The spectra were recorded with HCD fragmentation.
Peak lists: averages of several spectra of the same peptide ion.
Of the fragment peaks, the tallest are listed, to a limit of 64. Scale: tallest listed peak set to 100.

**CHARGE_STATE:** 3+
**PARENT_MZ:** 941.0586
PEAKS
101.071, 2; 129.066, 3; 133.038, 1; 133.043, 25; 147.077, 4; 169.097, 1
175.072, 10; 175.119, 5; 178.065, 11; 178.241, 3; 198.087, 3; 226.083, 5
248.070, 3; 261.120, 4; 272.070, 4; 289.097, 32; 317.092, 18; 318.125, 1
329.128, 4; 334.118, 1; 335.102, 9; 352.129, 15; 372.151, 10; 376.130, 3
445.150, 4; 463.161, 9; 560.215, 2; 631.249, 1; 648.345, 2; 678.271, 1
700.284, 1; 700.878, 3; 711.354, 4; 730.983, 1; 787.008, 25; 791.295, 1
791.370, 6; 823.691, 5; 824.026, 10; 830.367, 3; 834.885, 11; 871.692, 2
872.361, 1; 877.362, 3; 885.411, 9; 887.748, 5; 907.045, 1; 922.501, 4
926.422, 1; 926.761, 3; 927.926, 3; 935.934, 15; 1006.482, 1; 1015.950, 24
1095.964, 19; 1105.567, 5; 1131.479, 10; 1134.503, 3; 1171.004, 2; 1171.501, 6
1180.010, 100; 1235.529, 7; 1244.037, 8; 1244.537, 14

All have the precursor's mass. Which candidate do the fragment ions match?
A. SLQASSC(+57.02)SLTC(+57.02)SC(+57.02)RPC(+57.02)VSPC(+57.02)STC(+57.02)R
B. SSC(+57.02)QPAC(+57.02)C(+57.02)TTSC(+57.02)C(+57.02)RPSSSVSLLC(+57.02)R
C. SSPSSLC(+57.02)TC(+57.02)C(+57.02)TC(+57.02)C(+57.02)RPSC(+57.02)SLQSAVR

B. The matched b and y ions number 2 for A, 17 for B and 2 for C.

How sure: 0.99
Matched peaks: imm. Q = 101.071; imm. C(cam) = 133.043; a2 = 147.077; int PA = 169.097; b2 = 175.072; y1 = 175.119; int SC(+57.02) = 248.070; int C(+57.02)Q = 289.097; b3-H2O = 317.092; y2-NH3 = 318.125; int PAC(+57.02) = 329.128; b3 = 335.102; int SC(+57.02)Q = 376.130; b4-H2O = 445.150; b4 = 463.161; b5 = 560.215; b6 = 631.249; y5 = 648.345; y12²⁺ = 711.354; y13²⁺ = 791.370; y14²⁺ = 834.885; y15²⁺ = 885.411; y16²⁺ = 935.934; y17²⁺ = 1015.950; y18²⁺ = 1095.964; y10 = 1105.567; y19²⁺ = 1131.479; y20-H2O²⁺ = 1171.004; y20-NH3²⁺ = 1171.501; y20²⁺ = 1180.010